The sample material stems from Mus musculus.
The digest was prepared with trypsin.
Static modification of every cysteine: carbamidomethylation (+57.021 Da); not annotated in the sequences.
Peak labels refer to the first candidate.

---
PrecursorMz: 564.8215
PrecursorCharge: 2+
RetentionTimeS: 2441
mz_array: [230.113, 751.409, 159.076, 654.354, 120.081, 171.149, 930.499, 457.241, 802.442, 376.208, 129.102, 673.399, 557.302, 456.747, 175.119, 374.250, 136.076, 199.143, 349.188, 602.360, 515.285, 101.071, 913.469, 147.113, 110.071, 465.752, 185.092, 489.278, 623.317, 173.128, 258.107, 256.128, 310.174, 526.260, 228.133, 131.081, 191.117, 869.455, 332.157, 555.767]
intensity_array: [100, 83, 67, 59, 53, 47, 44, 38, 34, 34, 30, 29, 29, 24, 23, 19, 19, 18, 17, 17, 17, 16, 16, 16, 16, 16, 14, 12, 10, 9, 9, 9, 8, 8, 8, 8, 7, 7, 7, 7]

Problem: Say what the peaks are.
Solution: y1 175.12; y3 374.25; y4 489.28; y5 602.36; y6 673.40; y7 802.44; y8 930.50; y8++ 465.75; y9++ 515.29; b2 199.14; y8-NH3 913.47; y8-H2O++ 456.75; y8-NH3++ 457.24; b3-NH3 310.17; a2 171.15; imm. Q 101.07

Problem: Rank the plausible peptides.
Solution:
* VVQEALDKAR | 0.99
Likely co-fragmented peptide: TGAFPPPQGQK (2+), giving y1 147.11; b2 159.08; b3 230.11; y5 557.30; y6 654.35; y7 751.41